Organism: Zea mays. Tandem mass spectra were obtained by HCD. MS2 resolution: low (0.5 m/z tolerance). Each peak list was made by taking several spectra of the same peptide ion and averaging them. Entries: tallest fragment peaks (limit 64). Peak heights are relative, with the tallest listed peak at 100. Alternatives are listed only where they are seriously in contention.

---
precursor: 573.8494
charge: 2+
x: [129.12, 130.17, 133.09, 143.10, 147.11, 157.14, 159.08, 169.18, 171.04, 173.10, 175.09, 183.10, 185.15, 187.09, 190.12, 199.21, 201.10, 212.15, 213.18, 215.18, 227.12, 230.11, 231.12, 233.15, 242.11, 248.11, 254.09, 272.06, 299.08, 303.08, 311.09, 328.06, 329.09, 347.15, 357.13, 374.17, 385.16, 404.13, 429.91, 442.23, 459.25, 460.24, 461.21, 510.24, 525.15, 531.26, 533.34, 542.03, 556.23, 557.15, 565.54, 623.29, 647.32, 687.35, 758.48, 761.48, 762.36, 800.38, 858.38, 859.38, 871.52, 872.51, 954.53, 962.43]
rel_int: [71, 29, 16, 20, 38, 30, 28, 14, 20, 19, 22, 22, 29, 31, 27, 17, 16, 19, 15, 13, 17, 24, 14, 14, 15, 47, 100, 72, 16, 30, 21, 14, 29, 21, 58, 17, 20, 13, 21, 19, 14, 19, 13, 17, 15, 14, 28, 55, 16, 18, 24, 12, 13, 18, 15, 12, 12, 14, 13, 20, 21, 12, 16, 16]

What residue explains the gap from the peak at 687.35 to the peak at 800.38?
Here the gap is 113.03, a match for leucine or isoleucine (L/I) with its residue mass of 113.08.

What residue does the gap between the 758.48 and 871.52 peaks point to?
The distance between the peaks is 113.04, which fits the residue mass of leucine or isoleucine (L/I), 113.08.

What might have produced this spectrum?
KM[Oxidation]LGQILVTK
Estimated confidence: confident, 99%
Alternatives: none

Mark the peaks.
129.12 = y1-H2O+, 248.11 = y2+ or a2+, 147.11 = y1+, 230.11 = y2-H2O+, 871.52 = y8+, 347.15 = y3+, 442.23 = y4-H2O+, 460.24 = y4+, 687.35 = b6+, 557.15 = b5-NH3+, 758.48 = y7+, 800.38 = b7+, 872.51 = y8+ M+1

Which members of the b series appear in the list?
b6 and b7.

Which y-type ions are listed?
y1, y3, y4, y7 and y8.

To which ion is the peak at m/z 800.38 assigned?
Peak at m/z 800.38, assigned b7+: the first 7 residues (KMLGQIL), charge 1+.